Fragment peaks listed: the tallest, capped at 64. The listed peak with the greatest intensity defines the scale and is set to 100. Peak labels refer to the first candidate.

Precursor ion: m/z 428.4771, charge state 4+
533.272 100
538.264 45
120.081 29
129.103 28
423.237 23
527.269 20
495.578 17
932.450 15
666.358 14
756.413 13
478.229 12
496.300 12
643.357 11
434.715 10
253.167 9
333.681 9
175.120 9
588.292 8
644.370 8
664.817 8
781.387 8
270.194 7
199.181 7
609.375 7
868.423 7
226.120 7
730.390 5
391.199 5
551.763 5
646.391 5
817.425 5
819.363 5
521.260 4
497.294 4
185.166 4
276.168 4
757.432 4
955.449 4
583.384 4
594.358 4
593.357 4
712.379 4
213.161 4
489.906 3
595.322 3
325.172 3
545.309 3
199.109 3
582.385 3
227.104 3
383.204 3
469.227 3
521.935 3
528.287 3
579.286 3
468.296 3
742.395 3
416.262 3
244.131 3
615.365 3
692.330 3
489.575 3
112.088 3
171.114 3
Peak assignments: 175.12 (y(1) +R), 276.17 (y(2) +T), 423.24 (y(3) +F), 538.26 (y(4) +D), 666.36 (y(5) +K), 333.68 (y(5)++), 781.39 (y(6) +D), 391.20 (y(6)++), 868.42 (y(7) +S), 434.72 (y(7)++), 955.45 (y(8) +S), 478.23 (y(8)++), 551.76 (y(9)++ +F), 664.82 (y(11)++ +PE), 495.58 (y(12)+++ +R), 533.27 (y(13)+++ +L), 609.38 (b(5)), 325.17 (y(5)-NH3++), 469.23 (y(8)-H2O++), 199.18 (a(2)), 199.11 (internal-PE-CO), 227.10 (internal-PE), 244.13 (internal-DK), 270.19 (internal-LR), 383.20 (internal-RPE), 112.09 (R-NH3 immonium), 120.08 (F immonium)
Peptide: ILRPEFSSDKDFTR (confidence 0.99)
Mods: none | Theoretical neutral mass: 1709.8737 Da | Precursor mass error: +3.3 ppm | Matched intensity: 61% | Order not shown by the fragments: P4-E5

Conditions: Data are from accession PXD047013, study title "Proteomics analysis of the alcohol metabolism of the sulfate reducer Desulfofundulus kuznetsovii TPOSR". Sample origin: Desulfofundulus sp. TPOSR. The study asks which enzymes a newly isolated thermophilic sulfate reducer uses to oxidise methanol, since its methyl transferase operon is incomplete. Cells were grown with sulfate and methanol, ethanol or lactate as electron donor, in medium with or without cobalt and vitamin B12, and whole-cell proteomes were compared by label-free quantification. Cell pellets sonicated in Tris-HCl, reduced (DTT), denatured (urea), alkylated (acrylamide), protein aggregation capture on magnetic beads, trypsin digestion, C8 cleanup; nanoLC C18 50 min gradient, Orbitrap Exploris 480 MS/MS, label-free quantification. Sample conditions: strain: TPOSR (DSM 110707); genome: GCF_011393055.1; material: cells; treatment: lactate (20 mM) as electron donor; time: mid-exponential phase. Digestion enzyme: trypsin. Mass spectrometer Orbitrap Exploris 480, fragmentation HCD.